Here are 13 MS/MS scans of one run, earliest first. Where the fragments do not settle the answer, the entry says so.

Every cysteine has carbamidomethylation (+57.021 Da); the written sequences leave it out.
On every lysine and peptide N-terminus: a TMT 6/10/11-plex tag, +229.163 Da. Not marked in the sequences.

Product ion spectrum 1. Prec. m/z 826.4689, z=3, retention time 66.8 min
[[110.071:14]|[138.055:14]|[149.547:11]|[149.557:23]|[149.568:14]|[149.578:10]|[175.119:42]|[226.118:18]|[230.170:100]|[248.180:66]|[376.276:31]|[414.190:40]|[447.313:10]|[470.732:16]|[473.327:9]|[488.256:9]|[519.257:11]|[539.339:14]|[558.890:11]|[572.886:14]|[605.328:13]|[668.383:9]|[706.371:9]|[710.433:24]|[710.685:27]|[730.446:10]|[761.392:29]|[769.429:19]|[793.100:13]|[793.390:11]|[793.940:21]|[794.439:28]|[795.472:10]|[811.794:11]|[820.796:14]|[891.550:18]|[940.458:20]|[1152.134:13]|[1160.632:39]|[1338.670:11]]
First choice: KKAEWEEVTNTAVER - 60%
Ion assignments: [(175.12, "y1"), (230.17, "intact tag"), (572.89, "b4 2+"), (730.45, "b6 2+"), (820.80, "prec-NH3 3+"), (1152.13, "b14 2+")]

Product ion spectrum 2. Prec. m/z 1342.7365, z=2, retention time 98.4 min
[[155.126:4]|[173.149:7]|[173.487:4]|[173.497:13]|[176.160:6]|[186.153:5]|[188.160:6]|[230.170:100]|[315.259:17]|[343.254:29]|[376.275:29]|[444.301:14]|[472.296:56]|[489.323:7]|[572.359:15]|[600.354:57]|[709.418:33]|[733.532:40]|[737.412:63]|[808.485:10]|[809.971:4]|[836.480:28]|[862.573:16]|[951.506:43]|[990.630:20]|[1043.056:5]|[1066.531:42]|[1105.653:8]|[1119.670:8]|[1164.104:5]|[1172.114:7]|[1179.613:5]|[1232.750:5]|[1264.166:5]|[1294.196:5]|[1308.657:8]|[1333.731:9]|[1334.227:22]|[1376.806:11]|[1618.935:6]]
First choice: LEQHVDDLEGSLEQEKK - 99%
Precursor mass error: -2.0 ppm | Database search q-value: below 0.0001
Ion assignments: [(230.17, "intact tag"), (315.26, "a1"), (343.25, "b1"), (376.28, "y1"), (444.30, "a2"), (472.30, "b2"), (572.36, "a3"), (600.35, "b3"), (709.42, "a4"), (733.53, "y2"), (737.41, "b4"), (808.49, "a5"), (809.97, "y10 2+"), (836.48, "b5"), (862.57, "y3"), (951.51, "b6"), (990.63, "y4"), (1043.06, "y14 2+"), (1066.53, "b7"), (1119.67, "y5"), (1179.61, "b8"), (1232.75, "y6"), (1308.66, "b9"), (1333.73, "prec-H2O 2+"), (1334.23, "prec-NH3 2+"), (1376.81, "y8"), (1618.94, "y10")]

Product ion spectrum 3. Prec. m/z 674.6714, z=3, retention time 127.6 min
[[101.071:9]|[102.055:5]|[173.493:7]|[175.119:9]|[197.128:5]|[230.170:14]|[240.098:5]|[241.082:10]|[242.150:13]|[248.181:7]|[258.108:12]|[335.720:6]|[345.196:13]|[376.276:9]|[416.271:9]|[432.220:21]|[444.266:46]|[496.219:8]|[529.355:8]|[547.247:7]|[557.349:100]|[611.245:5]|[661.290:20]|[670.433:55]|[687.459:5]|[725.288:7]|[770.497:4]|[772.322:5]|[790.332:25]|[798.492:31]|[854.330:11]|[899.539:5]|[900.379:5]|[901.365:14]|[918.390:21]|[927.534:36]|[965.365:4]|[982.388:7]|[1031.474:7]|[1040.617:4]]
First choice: DVILQELQENDSSM[+15.9949]R - 99%
Precursor mass error: -0.7 ppm | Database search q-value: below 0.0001 | Protein: Cytochrome b-c1 complex subunit 1, mitochondrial (UQCRC1, A0A4X1T0P2) | Protein positions: 174-188
Ion assignments: [(101.07, "imm. Q"), (102.06, "imm. E"), (175.12, "y1"), (230.17, "intact tag"), (240.10, "y4-NH3 2+"), (242.15, "internal LQ"), (258.11, "internal QE"), (345.20, "b1"), (416.27, "a2"), (432.22, "y4-CH4SO"), (444.27, "b2"), (496.22, "y4"), (529.36, "a3"), (547.25, "y5-CH4SO"), (557.35, "b3"), (611.25, "y5"), (661.29, "y6-CH4SO"), (670.43, "b4"), (725.29, "y6"), (770.50, "a5"), (790.33, "y7-CH4SO"), (798.49, "b5"), (854.33, "y7"), (899.54, "a6"), (918.39, "y8-CH4SO"), (927.53, "b6"), (965.37, "y8-NH3"), (982.39, "y8"), (1031.47, "y9-CH4SO"), (1040.62, "b7")]

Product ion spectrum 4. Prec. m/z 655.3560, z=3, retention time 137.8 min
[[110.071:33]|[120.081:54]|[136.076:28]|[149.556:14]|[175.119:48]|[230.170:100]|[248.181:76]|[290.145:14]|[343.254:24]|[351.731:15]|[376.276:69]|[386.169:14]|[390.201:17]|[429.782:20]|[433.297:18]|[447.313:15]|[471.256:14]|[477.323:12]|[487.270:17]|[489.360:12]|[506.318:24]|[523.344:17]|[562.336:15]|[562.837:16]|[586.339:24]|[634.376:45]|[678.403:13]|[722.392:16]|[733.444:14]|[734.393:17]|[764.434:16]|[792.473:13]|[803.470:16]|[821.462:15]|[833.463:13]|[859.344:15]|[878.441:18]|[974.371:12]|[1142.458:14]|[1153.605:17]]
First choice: EQVAQQAFVFGQNLR - 90%
Precursor mass error: -0.9 ppm | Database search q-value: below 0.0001
Ion assignments: [(120.08, "imm. F"), (175.12, "y1"), (230.17, "intact tag"), (487.27, "b2"), (586.34, "b3"), (734.39, "y6"), (833.46, "y7")]

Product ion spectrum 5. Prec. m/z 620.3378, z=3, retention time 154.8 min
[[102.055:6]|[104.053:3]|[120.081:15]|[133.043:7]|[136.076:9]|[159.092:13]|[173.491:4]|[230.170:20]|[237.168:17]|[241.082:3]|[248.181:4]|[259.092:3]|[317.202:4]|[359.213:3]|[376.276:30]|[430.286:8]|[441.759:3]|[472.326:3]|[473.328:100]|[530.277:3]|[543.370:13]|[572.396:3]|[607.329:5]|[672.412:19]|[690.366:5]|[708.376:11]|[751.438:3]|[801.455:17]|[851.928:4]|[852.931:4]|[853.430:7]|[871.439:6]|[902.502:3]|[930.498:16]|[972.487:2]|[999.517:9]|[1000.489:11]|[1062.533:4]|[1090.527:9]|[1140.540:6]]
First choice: ETFTYEWTVPK - 99%
Precursor mass error: -0.1 ppm | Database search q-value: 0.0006
Ion assignments: [(102.06, "imm. E"), (120.08, "imm. F"), (136.08, "imm. Y"), (159.09, "imm. W"), (230.17, "intact tag"), (237.17, "y2 2+"), (359.21, "b1"), (376.28, "y1"), (473.33, "y2"), (572.40, "y3"), (607.33, "b3"), (690.37, "b4-H2O"), (708.38, "b4"), (853.43, "b5-H2O"), (871.44, "b5"), (972.49, "a6"), (1000.49, "b6")]

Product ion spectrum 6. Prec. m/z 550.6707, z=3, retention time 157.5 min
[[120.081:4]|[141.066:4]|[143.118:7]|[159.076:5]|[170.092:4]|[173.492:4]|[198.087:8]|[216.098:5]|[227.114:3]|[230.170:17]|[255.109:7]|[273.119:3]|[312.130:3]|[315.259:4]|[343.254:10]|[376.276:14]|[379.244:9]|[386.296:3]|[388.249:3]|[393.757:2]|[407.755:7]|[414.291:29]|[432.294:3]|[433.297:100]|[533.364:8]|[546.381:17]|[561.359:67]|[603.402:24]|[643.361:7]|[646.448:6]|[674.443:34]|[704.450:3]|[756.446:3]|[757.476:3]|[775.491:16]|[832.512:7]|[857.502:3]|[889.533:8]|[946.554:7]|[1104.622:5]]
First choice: LAFITGGGTGIGK - 99%
Precursor mass error: -0.9 ppm | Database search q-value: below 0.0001 | Protein: 2,4-dienoyl-CoA reductase [(3E)-enoyl-CoA-producing], mitochondrial (DECR1, A0A4X1UDE2) | Protein positions: 85-97
Ion assignments: [(120.08, "imm. F"), (141.07, "internal TG-H2O"), (159.08, "internal TG"), (198.09, "internal TGG-H2O"), (216.10, "internal TGG"), (230.17, "intact tag"), (273.12, "internal TGGG"), (315.26, "a1"), (343.25, "b1"), (376.28, "y1"), (386.30, "a2"), (414.29, "b2"), (433.30, "y2"), (533.36, "a3"), (546.38, "y3"), (561.36, "b3"), (603.40, "y4"), (646.45, "a4"), (674.44, "b4"), (704.45, "y5"), (757.48, "b5-H2O"), (775.49, "b5"), (832.51, "b6"), (857.50, "y8-H2O"), (889.53, "b7"), (946.55, "b8"), (1104.62, "b10")]

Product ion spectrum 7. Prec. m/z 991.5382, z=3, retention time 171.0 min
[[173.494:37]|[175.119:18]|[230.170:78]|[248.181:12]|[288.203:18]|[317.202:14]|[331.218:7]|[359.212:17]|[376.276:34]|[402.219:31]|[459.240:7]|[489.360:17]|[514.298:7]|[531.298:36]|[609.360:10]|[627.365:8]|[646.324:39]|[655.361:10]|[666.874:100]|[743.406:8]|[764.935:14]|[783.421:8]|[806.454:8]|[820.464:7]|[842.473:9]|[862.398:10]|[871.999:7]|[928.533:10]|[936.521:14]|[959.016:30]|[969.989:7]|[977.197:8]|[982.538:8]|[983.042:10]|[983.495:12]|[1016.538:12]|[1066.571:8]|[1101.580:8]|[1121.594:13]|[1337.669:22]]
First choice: SVDVTEKDPVTLECVVAGTPELR - 99%
Precursor mass error: -0.5 ppm | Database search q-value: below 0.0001
Ion assignments: [(175.12, "y1"), (230.17, "intact tag"), (288.20, "y2"), (317.20, "b1"), (514.30, "y4"), (531.30, "b3"), (609.36, "b7 2+"), (666.87, "b8 2+"), (743.41, "y7"), (764.94, "b10 2+"), (806.45, "b11-H2O 2+"), (842.47, "y8"), (872.00, "b12 2+"), (936.52, "b13 2+"), (1016.54, "b14 2+"), (1101.58, "y10"), (1121.59, "y18 2+")]
Further peaks fit a co-eluting peptide: GDGPVQGTIYFELK, 2+, precursor 991.55. Ions: y1 376.28, b2 402.22, b3 459.24, y2 489.36, b5 655.36, b6 783.42, y5 928.53

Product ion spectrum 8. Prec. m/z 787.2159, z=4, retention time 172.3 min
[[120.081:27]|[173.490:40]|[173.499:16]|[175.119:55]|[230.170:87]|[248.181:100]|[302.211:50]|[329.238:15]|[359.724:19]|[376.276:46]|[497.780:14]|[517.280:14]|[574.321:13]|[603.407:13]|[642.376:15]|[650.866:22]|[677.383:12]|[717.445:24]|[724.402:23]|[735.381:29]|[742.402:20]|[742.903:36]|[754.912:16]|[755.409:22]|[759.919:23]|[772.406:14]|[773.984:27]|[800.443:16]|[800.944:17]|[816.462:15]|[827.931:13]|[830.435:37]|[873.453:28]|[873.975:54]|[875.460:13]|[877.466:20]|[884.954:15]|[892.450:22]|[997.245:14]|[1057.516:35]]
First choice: GVAGALRPLVQAALPATSESPVLDAKR - 60%
Ion assignments: [(175.12, "y1"), (230.17, "intact tag"), (302.21, "y3 2+"), (359.72, "y4 2+"), (717.45, "b13 2+"), (773.98, "b14 2+"), (800.44, "y13 2+"), (800.94, "y13 2+ M+1")]

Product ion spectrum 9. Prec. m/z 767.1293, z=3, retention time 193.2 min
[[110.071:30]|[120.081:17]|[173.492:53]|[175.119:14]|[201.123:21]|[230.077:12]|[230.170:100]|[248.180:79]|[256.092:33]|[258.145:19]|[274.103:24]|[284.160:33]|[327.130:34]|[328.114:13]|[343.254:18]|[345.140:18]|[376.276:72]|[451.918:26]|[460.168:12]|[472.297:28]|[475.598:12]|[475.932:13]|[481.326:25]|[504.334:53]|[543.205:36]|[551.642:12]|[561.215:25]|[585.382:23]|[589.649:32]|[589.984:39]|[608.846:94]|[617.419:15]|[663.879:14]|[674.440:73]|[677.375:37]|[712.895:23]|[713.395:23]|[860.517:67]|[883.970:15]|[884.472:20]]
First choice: LEIPDLELADDLKK - 90%
Precursor mass error: +0.2 ppm | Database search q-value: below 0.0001
Ion assignments: [(230.17, "intact tag"), (343.25, "b1"), (376.28, "y1"), (472.30, "b2"), (481.33, "y4 2+"), (585.38, "b3")]

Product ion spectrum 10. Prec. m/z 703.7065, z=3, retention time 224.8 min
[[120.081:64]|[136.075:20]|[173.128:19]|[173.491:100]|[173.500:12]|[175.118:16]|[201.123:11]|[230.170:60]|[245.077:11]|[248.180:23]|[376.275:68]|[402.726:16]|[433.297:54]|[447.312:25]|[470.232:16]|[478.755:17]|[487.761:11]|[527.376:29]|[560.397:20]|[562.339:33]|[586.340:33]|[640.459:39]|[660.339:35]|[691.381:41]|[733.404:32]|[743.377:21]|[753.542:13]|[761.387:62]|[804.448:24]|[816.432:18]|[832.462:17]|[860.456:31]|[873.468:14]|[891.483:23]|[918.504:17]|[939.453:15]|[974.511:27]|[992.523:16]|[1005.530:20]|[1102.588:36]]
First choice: DSLDTVFPSSGPEFILR - 90%
Precursor mass error: -0.8 ppm | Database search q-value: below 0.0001
Ion assignments: [(120.08, "imm. F"), (175.12, "y1"), (230.17, "intact tag"), (660.34, "b4"), (743.38, "b5-H2O"), (761.39, "b5"), (832.46, "a6"), (860.46, "b6"), (918.50, "y8"), (1005.53, "y9"), (1102.59, "y10")]
Further peaks fit a co-eluting peptide: LQDFASTVESLEEGK, 3+, precursor 704.38. Ions: y1 376.28, y2 433.30, y3 562.34, b3 586.34, y4 691.38, b4 733.40, b5 804.45, b7 992.52

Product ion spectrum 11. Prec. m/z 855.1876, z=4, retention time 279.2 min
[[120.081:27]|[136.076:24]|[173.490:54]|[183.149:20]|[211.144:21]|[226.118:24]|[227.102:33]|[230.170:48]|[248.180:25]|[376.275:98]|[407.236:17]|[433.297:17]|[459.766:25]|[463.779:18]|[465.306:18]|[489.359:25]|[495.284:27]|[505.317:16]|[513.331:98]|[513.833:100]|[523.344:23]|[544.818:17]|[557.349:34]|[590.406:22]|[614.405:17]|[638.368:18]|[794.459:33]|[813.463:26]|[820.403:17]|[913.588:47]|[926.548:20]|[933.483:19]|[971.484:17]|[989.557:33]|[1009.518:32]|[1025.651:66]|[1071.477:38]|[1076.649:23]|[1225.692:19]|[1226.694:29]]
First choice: VSVVATTPAGPVEAFDFAEYQPEMFEK - 60%
Ion assignments: [(120.08, "imm. F"), (136.08, "imm. Y"), (230.17, "intact tag"), (376.28, "y1"), (505.32, "y2"), (614.41, "b4"), (1009.52, "y6")]

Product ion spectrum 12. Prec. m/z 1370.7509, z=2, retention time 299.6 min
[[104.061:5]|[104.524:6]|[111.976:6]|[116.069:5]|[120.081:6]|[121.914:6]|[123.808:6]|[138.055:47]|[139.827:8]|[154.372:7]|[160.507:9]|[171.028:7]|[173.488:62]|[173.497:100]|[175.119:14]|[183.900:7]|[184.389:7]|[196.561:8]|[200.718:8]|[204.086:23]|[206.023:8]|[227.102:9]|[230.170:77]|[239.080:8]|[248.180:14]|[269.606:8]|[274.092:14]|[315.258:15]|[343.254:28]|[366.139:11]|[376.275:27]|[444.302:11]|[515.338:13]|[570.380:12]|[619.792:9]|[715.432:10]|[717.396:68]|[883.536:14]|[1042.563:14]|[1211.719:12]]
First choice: LTASDPLDTLGSEGALSPGGLASLLR - 90%
Precursor mass error: +0.6 ppm | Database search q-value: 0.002
Ion assignments: [(175.12, "y1"), (230.17, "intact tag"), (315.26, "a1"), (343.25, "b1"), (444.30, "b2"), (515.34, "b3"), (717.40, "b5"), (883.54, "y9"), (1042.56, "b8"), (1211.72, "y13")]

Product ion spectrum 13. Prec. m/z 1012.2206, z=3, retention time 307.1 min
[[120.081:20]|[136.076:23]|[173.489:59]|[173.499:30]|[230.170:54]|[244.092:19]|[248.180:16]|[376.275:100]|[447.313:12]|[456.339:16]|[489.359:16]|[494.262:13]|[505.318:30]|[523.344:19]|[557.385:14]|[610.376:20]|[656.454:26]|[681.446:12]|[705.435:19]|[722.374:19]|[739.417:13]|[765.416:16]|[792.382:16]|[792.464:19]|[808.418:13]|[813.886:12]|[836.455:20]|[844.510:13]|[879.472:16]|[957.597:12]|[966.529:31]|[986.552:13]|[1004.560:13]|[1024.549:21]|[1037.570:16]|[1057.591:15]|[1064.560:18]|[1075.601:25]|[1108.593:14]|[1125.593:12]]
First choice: LTLVCSTAPGPLELDLTGDLESFK - 90%
Precursor mass error: +1.6 ppm | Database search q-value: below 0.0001
Ion assignments: [(120.08, "imm. F"), (230.17, "intact tag"), (376.28, "y1"), (494.26, "internal PGPLE"), (523.34, "y2"), (557.39, "b3"), (610.38, "y3"), (656.45, "b4"), (739.42, "y4"), (986.55, "b7-H2O"), (1004.56, "b7"), (1024.55, "y7"), (1057.59, "b8-H2O"), (1075.60, "b8"), (1125.59, "y8")]
Further peaks fit a co-eluting peptide: LLPQYLDQDLYAVINGGVEETTK, 3+, precursor 1013.22. Ions: b2 456.34, b4 681.45, y5 836.46, b5 844.51, b6 957.60

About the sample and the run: Material from Sus scrofa domesticus was analysed. The study asks how low cumulative doses of doxorubicin affect the myocardium of pigs with pre-existing left ventricular pressure overload from aortic banding. Sixteen pigs were split into control, doxorubicin, banding and banding plus doxorubicin groups, and the heart tissue was analysed by TMT10plex quantitative proteomics, with groups mixed within each multiplex run. Myocardial proteins were digested with trypsin on 30K filters and labelled with TMT10plex. Peptides were separated on a 50 cm C18 nano-column with a 300 min gradient and analysed on an Orbitrap Fusion by DDA with HCD fragmentation. Sample conditions: strain: Large White; material: myocardial tissue. Peptides were produced with trypsin as the protease. Instrument used: Orbitrap Fusion. Fragmentation used: HCD.